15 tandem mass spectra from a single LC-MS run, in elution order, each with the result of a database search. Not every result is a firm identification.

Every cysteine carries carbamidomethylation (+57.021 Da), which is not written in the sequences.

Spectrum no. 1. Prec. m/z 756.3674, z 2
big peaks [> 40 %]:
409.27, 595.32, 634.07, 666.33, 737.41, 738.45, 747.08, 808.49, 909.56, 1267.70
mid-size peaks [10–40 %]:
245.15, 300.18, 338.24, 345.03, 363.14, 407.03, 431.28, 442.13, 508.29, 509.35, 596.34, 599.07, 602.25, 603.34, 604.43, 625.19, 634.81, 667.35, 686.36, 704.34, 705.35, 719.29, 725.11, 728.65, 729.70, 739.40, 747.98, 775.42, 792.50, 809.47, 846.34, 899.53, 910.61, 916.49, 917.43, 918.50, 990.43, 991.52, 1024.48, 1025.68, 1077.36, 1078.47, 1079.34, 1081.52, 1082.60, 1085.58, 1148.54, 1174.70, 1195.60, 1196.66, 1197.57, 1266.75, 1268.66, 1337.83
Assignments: b2 (245.15), y2 (338.24), y3 (409.27), b4 (431.28), y4 (508.29), y4+i (509.35), y5 (595.32), y5+i (596.34), y12(2+) (599.07), b6 (603.34), y6 (666.33), y6+i (667.35), b7-H2O (686.36), b7 (704.34), b7+i (705.35), y7 (737.41), p-H2O(2+) (747.08), b8 (775.42), y8 (808.49), y8+i (809.47), b9 (846.34), y9 (909.56), y9+i (910.61), b10 (917.43), b10+i (918.50), y10 (1024.48), y11 (1081.52), y11+i (1082.60), b12-H2O (1085.58), b13 (1174.70), y12 (1196.66), y12+i (1197.57), y13 (1267.70), y13+i (1268.66)
Candidates:
  MIADGN(deam)TAAASVAYR [secure]

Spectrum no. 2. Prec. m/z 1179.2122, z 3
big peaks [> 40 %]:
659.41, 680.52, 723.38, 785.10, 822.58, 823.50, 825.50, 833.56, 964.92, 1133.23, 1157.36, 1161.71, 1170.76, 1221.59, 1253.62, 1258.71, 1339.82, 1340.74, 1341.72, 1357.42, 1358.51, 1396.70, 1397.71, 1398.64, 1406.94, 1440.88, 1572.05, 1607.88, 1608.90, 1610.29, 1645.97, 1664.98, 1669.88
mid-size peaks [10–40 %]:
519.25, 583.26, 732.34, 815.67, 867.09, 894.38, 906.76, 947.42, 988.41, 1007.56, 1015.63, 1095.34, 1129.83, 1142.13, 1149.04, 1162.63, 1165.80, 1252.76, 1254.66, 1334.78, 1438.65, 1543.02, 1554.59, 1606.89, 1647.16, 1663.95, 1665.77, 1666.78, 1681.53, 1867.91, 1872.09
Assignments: y5 (519.25), y7 (723.38), b21(3+) (732.34), y8 (822.58), b18(2+) (964.92), y10 (1007.56), y30(3+) (1015.63), y13 (1252.76), y15 (1396.70), b13 (1438.65), y17 (1606.89), y18 (1663.95)
Candidates:
  TPGHPEYGHTDFVETTTGPLGSGTSNAVGM(ox)AMAAR with an M+2 precursor [favoured]
  TPGHPEYGHTDFVETTTGPLGSGTSNAVGMAM(ox)AAR with an M+2 precursor [outside chance]
  TPGHPEYGHTDFVETTTGPLGSGTSN(deam)AVGM(ox)AMAAR with an M+1 precursor [outside chance]

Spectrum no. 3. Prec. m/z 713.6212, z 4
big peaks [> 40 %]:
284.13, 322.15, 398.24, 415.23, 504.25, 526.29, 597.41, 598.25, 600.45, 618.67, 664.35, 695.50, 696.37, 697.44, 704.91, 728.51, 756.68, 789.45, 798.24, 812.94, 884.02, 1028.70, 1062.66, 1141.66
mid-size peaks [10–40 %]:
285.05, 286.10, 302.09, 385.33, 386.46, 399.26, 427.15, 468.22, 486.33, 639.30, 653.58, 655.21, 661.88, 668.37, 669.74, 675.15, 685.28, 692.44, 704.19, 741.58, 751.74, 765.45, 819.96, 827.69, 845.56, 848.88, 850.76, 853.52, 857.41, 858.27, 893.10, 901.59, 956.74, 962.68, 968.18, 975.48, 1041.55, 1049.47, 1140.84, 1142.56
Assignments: b3 (302.09), b4 (415.23), b8(2+) (427.15), b5-H2O (468.22), b5 (486.33), y4 (526.29), y5 (597.41), b6 (600.45), y6 (728.51), y21(3+) (789.45), y22(3+) (812.94), y7 (827.69), y23(3+) (850.76), b8 (853.52), y16(2+) (901.59), b10 (1049.47)
Candidates:
  DSVLANPRPVPGVKDGEEYVMATIHR with an M+1 precursor [secure]

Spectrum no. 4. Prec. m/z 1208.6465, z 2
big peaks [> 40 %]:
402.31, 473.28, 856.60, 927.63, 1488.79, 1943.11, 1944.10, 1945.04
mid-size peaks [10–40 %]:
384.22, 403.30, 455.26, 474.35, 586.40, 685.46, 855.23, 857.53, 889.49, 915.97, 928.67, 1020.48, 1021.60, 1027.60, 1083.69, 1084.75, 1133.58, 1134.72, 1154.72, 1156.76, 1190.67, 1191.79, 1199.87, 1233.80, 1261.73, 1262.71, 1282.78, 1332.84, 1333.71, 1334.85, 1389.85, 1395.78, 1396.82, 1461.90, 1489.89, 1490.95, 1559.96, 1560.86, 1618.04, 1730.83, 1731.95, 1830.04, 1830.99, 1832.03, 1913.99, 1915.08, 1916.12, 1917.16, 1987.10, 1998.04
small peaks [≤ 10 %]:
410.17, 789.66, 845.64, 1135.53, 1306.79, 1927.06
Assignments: y4-H2O (384.22), y4 (402.31), y4+i (403.30), y5-H2O (455.26), y5 or b4-NH3 (473.28), y6 or b5-NH3 (586.40), y7 (685.46), y9 (856.60), y9+i (857.53), b8 (889.49), y10 (927.63), y10+i (928.67), b9 (1020.48), y12 (1083.69), y12+i (1084.75), b10 (1133.58), y13 (1154.72), a11 (1233.80), b11 (1261.73), y14 (1282.78), b12 (1332.84), b13 (1389.85), y15 (1395.78), y15+i (1396.82), b14 (1488.79), b14+i (1489.89), b15 (1559.96), b15+i (1560.86), b17 (1730.83), b17+i (1731.95), b18 (1830.04), b18+i (1830.99), a19 (1915.08), b19 (1943.11), b19+i (1944.10)
Candidates:
  FREGLNATMLQAGVAGNVIAPSAK with an M+1 precursor [probable]
  FREGLN(deam)ATMLQAGVAGNVIAPSAK [outside chance]

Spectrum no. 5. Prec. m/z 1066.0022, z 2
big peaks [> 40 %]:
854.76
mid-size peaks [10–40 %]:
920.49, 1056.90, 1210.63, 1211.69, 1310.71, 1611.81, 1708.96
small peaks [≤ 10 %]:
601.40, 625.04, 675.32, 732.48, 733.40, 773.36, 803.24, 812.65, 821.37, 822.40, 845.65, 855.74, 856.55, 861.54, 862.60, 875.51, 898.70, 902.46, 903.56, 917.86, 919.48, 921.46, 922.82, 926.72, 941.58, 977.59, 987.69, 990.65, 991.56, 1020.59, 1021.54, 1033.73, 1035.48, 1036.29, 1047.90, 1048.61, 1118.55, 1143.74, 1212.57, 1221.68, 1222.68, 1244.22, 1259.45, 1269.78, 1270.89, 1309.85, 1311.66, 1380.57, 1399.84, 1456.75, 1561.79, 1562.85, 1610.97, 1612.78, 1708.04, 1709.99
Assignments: y5-NH3 (601.40), y6 (675.32), y7 (732.48), b8 (821.37), b8+i (822.40), y16(2+) (854.76), y8 (861.54), b9-H2O (902.46), b9 (920.49), b9+i (921.46), y18(2+) (926.72), b10 (977.59), y9 (990.65), y9+i (991.56), p-H2O(2+) (1056.90), y11 (1210.63), y11+i (1211.69), b12 (1269.78), y12 (1309.85), b13-H2O (1380.57), y13 (1456.75), y15 (1610.97), y16 (1708.04)
Candidates:
  MFGSPPGFVGYEEGGQLTEK with an M+1 precursor [secure]

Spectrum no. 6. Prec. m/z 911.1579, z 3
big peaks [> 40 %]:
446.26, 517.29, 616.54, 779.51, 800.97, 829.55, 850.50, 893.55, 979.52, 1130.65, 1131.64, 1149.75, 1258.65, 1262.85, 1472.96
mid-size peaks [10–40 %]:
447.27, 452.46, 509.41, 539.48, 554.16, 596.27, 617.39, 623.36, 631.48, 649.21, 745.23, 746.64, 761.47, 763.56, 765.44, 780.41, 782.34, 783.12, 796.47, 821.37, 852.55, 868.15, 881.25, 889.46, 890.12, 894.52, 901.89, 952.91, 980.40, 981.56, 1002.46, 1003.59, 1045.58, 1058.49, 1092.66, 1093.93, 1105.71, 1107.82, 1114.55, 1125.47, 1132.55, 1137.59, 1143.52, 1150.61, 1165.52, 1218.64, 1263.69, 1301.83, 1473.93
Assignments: y4 (446.26), y4+i (447.27), y5 (517.29), y6 (616.54), y6+i (617.39), y7-H2O (761.47), y7 (779.51), y7+i (780.41), y15(2+) (800.97), b7 (821.37), y8 (850.50), y9 (979.52), y9+i (980.40), a9 or y19-H2O(2+) (1003.59), b19(2+) (1058.49), y10 (1092.66), b20(2+) (1107.82), b10 (1130.65), b10+i (1131.64), b21(2+) (1143.52), y11 (1149.75), y11+i (1150.61), b11 (1258.65), y12 (1262.85), y12+i (1263.69), y24(2+) (1301.83), y14 (1472.96), y14+i (1473.93)
Candidates:
  KYDGNENPLVKPIIGIEAYVAPSSR with an M+1 precursor [secure]

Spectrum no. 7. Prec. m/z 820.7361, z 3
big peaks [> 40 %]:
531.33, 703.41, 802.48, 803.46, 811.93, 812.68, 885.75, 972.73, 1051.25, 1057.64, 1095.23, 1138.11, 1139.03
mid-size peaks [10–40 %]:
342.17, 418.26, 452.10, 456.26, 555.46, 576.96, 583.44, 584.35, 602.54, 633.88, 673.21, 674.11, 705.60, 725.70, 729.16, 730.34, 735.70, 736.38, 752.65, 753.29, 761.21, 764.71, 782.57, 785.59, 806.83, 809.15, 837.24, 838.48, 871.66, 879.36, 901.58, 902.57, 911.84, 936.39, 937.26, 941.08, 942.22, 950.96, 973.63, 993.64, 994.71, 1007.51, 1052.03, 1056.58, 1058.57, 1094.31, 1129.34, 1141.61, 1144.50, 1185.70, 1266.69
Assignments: b4-H2O (342.17), y3 (418.26), y4 (531.33), y5-H2O (584.35), b7-H2O (673.21), y6 (703.41), y7 (802.48), y7+i (803.46), y15(2+) (811.93), b17(2+) (879.36), y16(2+) (885.75), y8 (901.58), y17(2+) (936.39), y9 (972.73), y9+i (973.63), y18(2+) (993.64), y19(2+) (1051.25), y21(2+) (1138.11)
Candidates:
  GQSSN(deam)DTFPTAMHIAVVTAINER [favoured]

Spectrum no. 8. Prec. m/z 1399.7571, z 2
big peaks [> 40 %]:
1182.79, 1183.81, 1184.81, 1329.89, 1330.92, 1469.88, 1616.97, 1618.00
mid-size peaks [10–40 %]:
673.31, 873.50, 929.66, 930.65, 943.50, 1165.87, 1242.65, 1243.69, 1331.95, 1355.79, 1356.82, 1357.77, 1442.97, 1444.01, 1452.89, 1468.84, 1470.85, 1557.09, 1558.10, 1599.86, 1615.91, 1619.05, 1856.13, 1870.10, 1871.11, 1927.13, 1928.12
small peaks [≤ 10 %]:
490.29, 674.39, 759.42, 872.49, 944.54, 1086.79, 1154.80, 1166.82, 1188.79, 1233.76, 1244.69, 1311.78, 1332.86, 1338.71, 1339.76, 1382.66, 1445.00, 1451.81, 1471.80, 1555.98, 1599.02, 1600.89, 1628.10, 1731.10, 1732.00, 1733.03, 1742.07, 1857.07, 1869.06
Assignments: y5 (490.29), b6 (673.31), b6+i (674.39), y8 (759.42), b8 (872.49), y10 (929.66), y10+i (930.65), b9 (943.50), b9+i (944.54), b11-H2O (1154.80), y13-NH3 (1165.87), y13-NH3+i (1166.82), y13 (1182.79), y24(2+) (1188.79), b12 (1243.69), b12+i (1244.69), y14 (1329.89), b13-H2O (1338.71), b13-NH3 (1339.76), b13 (1356.82), b13+i (1357.77), y15 (1442.97), b14-H2O (1451.81), b14-NH3 (1452.89), b14 (1469.88), b14+i (1470.85), y16 (1555.98), b15-H2O (1599.02), b15-NH3 (1599.86), b15-NH3+i (1600.89), b15 (1616.97), b15+i (1618.00), y18 (1742.07), y19 (1856.13), y19+i (1857.07), b18 (1870.10), b18+i (1871.11), b19 or y20 (1927.13)
Candidates:
  GTTYHIAQANN(deam)ALIFPGVGLGVIASNAK [uncertain]
  GTTYHIAQAN(deam)NALIFPGVGLGVIASNAK [outside chance]

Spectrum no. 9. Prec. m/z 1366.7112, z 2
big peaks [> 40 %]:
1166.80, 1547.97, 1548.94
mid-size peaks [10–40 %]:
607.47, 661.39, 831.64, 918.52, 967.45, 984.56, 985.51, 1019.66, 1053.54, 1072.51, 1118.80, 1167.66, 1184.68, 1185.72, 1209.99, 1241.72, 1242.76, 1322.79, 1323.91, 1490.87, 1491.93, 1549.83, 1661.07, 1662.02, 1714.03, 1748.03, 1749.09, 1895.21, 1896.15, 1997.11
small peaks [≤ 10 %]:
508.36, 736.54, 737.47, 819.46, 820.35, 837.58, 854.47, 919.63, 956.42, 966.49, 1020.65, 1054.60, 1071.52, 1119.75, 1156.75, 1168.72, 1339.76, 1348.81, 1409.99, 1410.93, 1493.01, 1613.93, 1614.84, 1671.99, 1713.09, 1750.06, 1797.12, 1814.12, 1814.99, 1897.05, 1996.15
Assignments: b5 (508.36), b6 (607.47), y6 (661.39), b7 (736.54), b8-H2O (819.46), b8-H2O+i (820.35), y8 (831.64), b8 (837.58), y9 (918.52), y9+i (919.63), b9-H2O (966.49), b9 (984.56), y10 (1019.66), y10+i (1020.65), b10-H2O (1053.54), b10-H2O+i (1054.60), b10 (1071.52), y11 (1118.80), y11+i (1119.75), a11 (1156.75), b11-H2O (1166.80), b11-H2O+i (1167.66), b11 (1184.68), b11+i (1185.72), y24(2+) (1209.99), b12 (1241.72), y13 (1322.79), y13+i (1323.91), y15 (1490.87), y15+i (1491.93), y16 (1547.97), y16+i (1548.94), b16 (1613.93), b16+i (1614.84), y17 (1661.07), y17+i (1662.02), b17 (1713.09), y18 (1748.03), y18+i (1749.09), b18 (1814.12), b18+i (1814.99), y19 (1895.21), y20 (1996.15), y20+i (1997.11)
Candidates:
  LAEHGVETFSIGPAGFVTSGLTQSGLR with an M+1 precursor [secure]

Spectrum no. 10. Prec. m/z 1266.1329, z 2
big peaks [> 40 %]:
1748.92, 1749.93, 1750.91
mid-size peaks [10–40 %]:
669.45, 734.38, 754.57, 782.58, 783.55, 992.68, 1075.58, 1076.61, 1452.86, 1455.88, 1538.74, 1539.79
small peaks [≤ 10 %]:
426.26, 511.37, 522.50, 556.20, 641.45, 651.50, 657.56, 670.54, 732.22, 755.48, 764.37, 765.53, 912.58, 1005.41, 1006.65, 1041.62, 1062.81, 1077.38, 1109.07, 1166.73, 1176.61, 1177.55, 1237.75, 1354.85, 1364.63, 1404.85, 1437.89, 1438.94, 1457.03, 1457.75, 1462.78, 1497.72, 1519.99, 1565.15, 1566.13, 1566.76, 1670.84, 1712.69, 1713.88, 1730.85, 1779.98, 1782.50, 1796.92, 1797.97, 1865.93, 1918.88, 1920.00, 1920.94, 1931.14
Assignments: b4 (511.37), a6 (641.45), b6-H2O (651.50), b6 (669.45), y6 (734.38), a7 (754.57), b7-H2O (764.37), b7 (782.58), b7+i (783.55), b9 (992.68), y9 (1075.58), y9+i (1076.61), b11 (1166.73), y10 (1176.61), y10+i (1177.55), b13 (1354.85), y12 (1364.63), b14-H2O (1437.89), b14-H2O+i (1438.94), b14 (1455.88), b14+i (1457.03), y14 (1538.74), y14+i (1539.79), y16-H2O (1730.85), y16 (1748.92), y16+i (1749.93), b17-NH3 (1779.98), b17 (1796.92), b17+i (1797.97), y18 (1918.88), y18+i (1920.00)
Candidates:
  IHLFTGIPISSSTTPEDMAEDLR with an M+1 precursor [probable]

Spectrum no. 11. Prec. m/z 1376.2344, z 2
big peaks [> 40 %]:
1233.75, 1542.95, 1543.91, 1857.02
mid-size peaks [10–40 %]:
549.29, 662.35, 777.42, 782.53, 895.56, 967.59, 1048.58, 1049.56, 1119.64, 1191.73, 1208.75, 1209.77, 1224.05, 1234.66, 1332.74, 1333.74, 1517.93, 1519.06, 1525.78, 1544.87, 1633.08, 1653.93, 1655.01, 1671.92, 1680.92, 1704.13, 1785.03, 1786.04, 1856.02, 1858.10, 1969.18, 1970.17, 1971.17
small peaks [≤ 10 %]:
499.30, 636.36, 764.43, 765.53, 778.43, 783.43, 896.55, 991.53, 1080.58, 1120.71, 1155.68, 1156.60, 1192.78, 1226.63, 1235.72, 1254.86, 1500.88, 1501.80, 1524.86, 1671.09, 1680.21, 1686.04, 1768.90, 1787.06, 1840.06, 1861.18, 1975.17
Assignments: b5 (499.30), y5 (549.29), y6 (662.35), b8-H2O (764.43), b8-NH3 (765.53), y7 (777.42), y7+i (778.43), b8 (782.53), b8+i (783.43), b9 (895.56), b9+i (896.55), y9 (991.53), y10 (1048.58), y10+i (1049.56), b11 (1080.58), y11 (1119.64), y11+i (1120.71), b12-H2O (1191.73), b12 (1209.77), y24(2+) (1226.63), y12 (1233.75), y12+i (1234.66), y13 (1332.74), y13+i (1333.74), b15-H2O (1500.88), b15-H2O+i (1501.80), b15 (1519.06), y15-H2O (1524.86), y15-NH3 (1525.78), y15 (1542.95), y15+i (1543.91), b16 (1633.08), y16-H2O (1653.93), y16-H2O+i (1655.01), y16 (1671.92), b17-H2O (1686.04), b17 (1704.13), y17-NH3 (1768.90), y18-NH3 (1840.06), y18 (1857.02), y18+i (1858.10), y19 (1970.17), y19+i (1971.17), b20 (1975.17)
Candidates:
  IEGQAIGIIANQ(deam)PLVNAGTLDIDASEK [favoured]
  IEGQAIGIIAN(deam)QPLVNAGTLDIDASEK [outside chance]
  IEGQAIGIIANQPLVN(deam)AGTLDIDASEK [outside chance]

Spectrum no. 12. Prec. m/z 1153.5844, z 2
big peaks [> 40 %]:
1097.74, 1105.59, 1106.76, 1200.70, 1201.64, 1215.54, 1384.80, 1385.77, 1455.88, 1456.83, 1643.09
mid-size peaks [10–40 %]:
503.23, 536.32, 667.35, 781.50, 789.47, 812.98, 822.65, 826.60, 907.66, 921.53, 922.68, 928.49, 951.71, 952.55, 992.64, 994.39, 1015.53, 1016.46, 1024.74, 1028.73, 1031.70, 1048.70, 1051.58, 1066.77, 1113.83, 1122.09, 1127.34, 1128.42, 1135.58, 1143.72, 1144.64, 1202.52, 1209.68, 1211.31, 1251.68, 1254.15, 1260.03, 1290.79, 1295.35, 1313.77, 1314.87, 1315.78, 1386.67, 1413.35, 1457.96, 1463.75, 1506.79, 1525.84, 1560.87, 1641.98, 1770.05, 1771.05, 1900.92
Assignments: b5 (536.32), y5 (667.35), y7 (781.50), b8 (921.53), y8 (928.49), b9 (992.64), y9 (1015.53), b10 (1105.59), b10+i (1106.76), y10 (1143.72), y11 (1200.70), b12 (1290.79), y12 (1313.77), y13 (1384.80), y13+i (1385.77), y14 (1455.88), y14+i (1456.83), b14-H2O (1506.79), y15 (1641.98), y16 (1770.05)
Candidates:
  HLGVEQWAALGQSFGGFTMLR with an M+1 precursor [secure]

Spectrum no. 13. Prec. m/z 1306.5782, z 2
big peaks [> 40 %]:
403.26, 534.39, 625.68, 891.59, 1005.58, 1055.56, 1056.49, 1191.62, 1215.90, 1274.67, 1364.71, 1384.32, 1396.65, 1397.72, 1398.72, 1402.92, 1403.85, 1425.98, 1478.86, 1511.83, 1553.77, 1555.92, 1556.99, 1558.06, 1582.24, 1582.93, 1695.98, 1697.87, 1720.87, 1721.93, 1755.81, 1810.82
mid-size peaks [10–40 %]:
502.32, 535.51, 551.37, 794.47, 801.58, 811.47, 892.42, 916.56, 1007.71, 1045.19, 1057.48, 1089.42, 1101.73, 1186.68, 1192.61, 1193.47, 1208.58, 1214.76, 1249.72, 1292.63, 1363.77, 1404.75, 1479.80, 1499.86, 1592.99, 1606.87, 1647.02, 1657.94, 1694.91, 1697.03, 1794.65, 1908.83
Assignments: y3 (403.26), y4 (502.32), y6 (794.47), y7 (891.59), y7+i (892.42), y8 (1005.58), y10 (1191.62), y10+i (1192.61), y11 (1292.63), y12 (1363.77), y13 (1478.86), y13+i (1479.80), b14 (1606.87), b15 (1720.87), b15+i (1721.93)
Candidates:
  YGNLFDM(ox)YLDATGENPYEVPMR with an M+1 precursor [favoured]
  YGN(deam)LFDM(ox)YLDATGENPYEVPMR [outside chance]

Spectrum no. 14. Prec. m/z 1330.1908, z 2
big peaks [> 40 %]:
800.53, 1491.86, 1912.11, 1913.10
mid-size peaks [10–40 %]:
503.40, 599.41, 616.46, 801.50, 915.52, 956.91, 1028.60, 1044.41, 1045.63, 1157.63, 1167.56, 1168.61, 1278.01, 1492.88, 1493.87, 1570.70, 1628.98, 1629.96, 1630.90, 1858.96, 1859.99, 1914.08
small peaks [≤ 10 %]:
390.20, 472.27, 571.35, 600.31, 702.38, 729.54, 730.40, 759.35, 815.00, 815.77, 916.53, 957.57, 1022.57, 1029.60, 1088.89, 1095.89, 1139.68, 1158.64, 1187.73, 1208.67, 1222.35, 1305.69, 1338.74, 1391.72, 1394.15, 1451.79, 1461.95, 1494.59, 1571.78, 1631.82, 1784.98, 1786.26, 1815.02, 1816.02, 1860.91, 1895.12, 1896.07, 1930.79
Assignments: b6-NH3 or y5-H2O (599.41), b6 (616.46), b7-H2O (729.54), b7-NH3 or y6 (730.40), y9-NH3 (1028.60), y9-NH3+i (1029.60), y9 (1045.63), a10 (1139.68), b10 or y20(2+) (1167.56), y10 (1208.67), y11-NH3 (1305.69), b13 (1451.79), y13 (1492.88), y13+i (1493.87), y14 (1629.96), y14+i (1630.90), b16 (1858.96), b16+i (1859.99), y16-H2O (1895.12), b17-H2O (1912.11), y16 (1913.10), y16+i (1914.08)
Candidates:
  NVLAAFMPWHGLNYEDAIIISQ(deam)R [uncertain]
  N(deam)VLAAFMPWHGLNYEDAIIISQR [outside chance]
  NVLAAFMPWHGLNYEDAIIISQR with an M+1 precursor [outside chance]

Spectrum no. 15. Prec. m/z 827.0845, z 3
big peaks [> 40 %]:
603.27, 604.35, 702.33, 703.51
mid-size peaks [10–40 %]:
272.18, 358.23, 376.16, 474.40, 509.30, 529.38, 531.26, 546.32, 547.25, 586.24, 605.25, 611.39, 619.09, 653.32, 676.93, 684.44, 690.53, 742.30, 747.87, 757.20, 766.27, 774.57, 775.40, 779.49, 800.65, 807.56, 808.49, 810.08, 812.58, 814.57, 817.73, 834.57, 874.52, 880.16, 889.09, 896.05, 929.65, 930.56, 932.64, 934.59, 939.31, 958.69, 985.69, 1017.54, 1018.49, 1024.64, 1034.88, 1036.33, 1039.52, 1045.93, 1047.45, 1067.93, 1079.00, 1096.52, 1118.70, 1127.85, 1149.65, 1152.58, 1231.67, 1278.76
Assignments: b9(2+) (509.30), y4 (546.32), y5-NH3 (586.24), y5 (603.27), y6 (702.33), b7 (742.30), b16-H2O(2+) (880.16), b16(2+) (889.09), b17-H2O(2+) (929.65), b9 (1017.54), b10 (1118.70), b21(2+) (1152.58), b11 (1231.67)
Candidates:
  IDLEVGDKFTITTDDIVGNQER with an M+1 precursor [probable]

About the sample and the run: The sample was sourced from Cutibacterium granulosum DSM 20700. Digested with trypsin. Measured on Orbitrap Fusion Lumos (CID). Fragments were measured at unit resolution, so match them within 0.5 m/z.